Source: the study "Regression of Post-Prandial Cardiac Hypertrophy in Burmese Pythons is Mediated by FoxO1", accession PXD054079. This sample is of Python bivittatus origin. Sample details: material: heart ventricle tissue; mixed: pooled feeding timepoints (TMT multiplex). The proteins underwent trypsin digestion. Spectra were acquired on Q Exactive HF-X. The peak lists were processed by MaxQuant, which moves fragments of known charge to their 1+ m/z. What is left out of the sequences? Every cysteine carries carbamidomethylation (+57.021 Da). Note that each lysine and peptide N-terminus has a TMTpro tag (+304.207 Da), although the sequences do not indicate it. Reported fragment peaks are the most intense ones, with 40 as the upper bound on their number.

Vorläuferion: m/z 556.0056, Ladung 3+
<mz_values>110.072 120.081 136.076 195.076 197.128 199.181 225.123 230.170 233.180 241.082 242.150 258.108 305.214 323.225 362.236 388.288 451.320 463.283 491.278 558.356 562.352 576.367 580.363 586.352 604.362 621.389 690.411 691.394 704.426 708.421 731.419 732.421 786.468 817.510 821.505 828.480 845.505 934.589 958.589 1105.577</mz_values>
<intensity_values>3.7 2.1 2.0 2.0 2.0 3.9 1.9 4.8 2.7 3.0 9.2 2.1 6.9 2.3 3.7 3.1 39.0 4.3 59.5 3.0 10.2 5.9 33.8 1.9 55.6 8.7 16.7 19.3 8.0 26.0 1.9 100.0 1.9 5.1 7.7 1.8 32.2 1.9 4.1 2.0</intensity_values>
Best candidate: GEIQLLQEK - 99%
Modifications: only the fixed ones
Formula: C62[13C]14H130N14[15N]4O22
Calculated mass: 1664.9958 Da
Matched intensity: 90%
Bond coverage: 8 of 8
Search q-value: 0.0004
Neutral mass: 1664.995 Da
Order taken from the database: none
Labelled peaks:
ion	m/z
internal-IQ	242.15
internal-QE	258.11
whole tag	305.21
b1	362.24
y1	451.32
a2	463.28
b2	491.28
y2-H2O	562.35
a3	576.37
y2	580.36
b3-H2O	586.35
b3	604.36
y3-H2O	690.41
y3-NH3	691.39
a4	704.43
y3	708.42
b4	732.42
a5	817.51
y4	821.51
b5-NH3	828.48
b5	845.51
y5	934.59
b6	958.59